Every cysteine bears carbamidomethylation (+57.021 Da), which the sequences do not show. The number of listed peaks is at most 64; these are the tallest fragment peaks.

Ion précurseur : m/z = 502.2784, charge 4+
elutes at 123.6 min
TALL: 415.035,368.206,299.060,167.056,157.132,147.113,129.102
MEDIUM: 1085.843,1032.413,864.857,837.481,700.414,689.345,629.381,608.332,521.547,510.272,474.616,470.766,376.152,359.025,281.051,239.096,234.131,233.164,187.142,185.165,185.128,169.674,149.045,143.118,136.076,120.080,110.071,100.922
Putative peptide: no confident match

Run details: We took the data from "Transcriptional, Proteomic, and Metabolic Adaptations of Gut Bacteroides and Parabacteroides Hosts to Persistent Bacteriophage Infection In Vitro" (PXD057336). Enzymatic digestion was performed using trypsin. Fragmentation was carried out by HCD, with Orbitrap Exploris 480 as the instrument.